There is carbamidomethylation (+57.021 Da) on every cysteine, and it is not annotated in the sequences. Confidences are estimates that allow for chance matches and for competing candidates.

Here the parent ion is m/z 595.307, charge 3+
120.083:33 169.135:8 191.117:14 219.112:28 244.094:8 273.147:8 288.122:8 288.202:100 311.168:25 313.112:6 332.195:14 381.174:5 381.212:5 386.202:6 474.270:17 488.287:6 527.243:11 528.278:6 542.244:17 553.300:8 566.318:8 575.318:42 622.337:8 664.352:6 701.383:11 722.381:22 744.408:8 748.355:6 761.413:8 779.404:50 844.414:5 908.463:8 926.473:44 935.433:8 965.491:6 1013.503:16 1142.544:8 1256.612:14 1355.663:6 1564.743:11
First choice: AFLPVNESFGFTADLR (near certain)
Modifications: none
Molecular formula: C83H122N20O24
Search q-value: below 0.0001
Fragment annotation:
ion	m/z
y2	288.202
y4	474.270
y5	575.318
y6	722.381
y7	779.404
y8	926.473
y9	1013.503
y10	1142.544
y12	1355.663
b2	219.112
b3	332.195
y3-NH3	386.202
y8-H2O	908.463
a2	191.117
int NE	244.094
int PVNES	527.243
imm(F)	120.083

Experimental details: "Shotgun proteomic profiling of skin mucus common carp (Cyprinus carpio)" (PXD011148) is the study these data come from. The sample originates from Cyprinus carpio. Experimental condition: material: skin mucus; treatment: Ichthyophthirius multifiliis exposure by cohabitation; time: 9 days post-exposure; group: exposed 9 days. Proteins were proteolysed with trypsin. Acquisition was done on TripleTOF 5600.